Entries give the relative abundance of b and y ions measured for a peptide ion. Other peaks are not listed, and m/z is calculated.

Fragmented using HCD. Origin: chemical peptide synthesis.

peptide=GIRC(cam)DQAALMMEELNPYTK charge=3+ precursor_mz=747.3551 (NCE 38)
| 147.113 | 23.6 | <y1>
| 171.113 | 5.4 | <b2>
| 248.160 | 30.7 | <y2>
| 327.214 | 3.6 | <b3>
| 365.669 | 3.5 | <b6++>
| 401.187 | 12.0 | <b7++>
| 411.224 | 11.4 | <y3>
| 436.706 | 13.0 | <b8++>
| 493.248 | 6.1 | <b9++>
| 508.277 | 100.0 | <y4>
| 602.271 | 26.8 | <b5>
| 622.320 | 28.0 | <y5>
| 730.330 | 12.3 | <b6>
| 735.404 | 13.0 | <y6>
| 801.367 | 22.7 | <b7>
| 864.446 | 17.3 | <y7>
| 872.404 | 76.3 | <b8>
| 985.488 | 54.6 | <b9>
| 993.489 | 18.8 | <y8>
| 1116.529 | 15.3 | <b10>
| 1124.529 | 16.0 | <y9>
| 1255.570 | 5.3 | <y10>

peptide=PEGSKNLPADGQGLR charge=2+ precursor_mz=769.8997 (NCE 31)
| 175.119 | 7.2 | <y1>
| 227.103 | 7.1 | <b2>
| 284.124 | 7.0 | <b3>
| 288.203 | 1.3 | <y2>
| 345.224 | 3.3 | <y3>
| 371.156 | 9.5 | <b4>
| 473.283 | 1.4 | <y4>
| 499.251 | 14.3 | <b5>
| 530.305 | 36.7 | <y5>
| 584.825 | 2.5 | <y11++>
| 613.294 | 9.0 | <b6>
| 628.341 | 1.4 | <y12++>
| 645.331 | 3.9 | <y6>
| 656.852 | 15.9 | <y13++>
| 716.369 | 3.7 | <y7>
| 721.373 | 6.6 | <y14++>
| 726.378 | 30.2 | <b7>
| 813.421 | 100.0 | <y8>
| 823.431 | 1.6 | <b8>
| 926.505 | 21.3 | <y9>
| 1009.495 | 10.2 | <b10>
| 1040.548 | 30.2 | <y10>
| 1168.643 | 5.1 | <y11>
| 1255.675 | 1.6 | <y12>
| 1312.697 | 5.4 | <y13>
| 1364.680 | 1.7 | <b14>
| 1441.739 | 1.3 | <y14>

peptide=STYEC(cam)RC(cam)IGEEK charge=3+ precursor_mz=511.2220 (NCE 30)
| 147.113 | 6.6 | <y1>
| 189.087 | 14.3 | <b2>
| 203.103 | 28.5 | <y3++>
| 276.155 | 8.2 | <y2>
| 462.219 | 7.9 | <y4>
| 526.237 | 18.8 | <y8++>
| 590.758 | 29.1 | <y9++>
| 672.290 | 100.0 | <y10++>
| 722.813 | 9.8 | <y11++>

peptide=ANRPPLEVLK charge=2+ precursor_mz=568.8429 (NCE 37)
| 147.113 | 41.2 | <y1>
| 186.087 | 2.5 | <b2>
| 260.197 | 24.9 | <y2>
| 268.651 | 1.9 | <b5++>
| 325.193 | 4.8 | <b6++>
| 342.188 | 16.8 | <b3>
| 359.265 | 3.1 | <y3>
| 389.714 | 13.7 | <b7++>
| 439.241 | 5.2 | <b4>
| 439.248 | 5.2 | <b8++>
| 488.308 | 1.1 | <y4>
| 495.790 | 1.2 | <b9++>
| 533.324 | 1.2 | <y9++>
| 649.378 | 12.3 | <b6>
| 698.445 | 1.7 | <y6>
| 778.421 | 100.0 | <b7>
| 795.497 | 9.1 | <y7>
| 877.489 | 49.5 | <b8>
| 990.573 | 16.0 | <b9>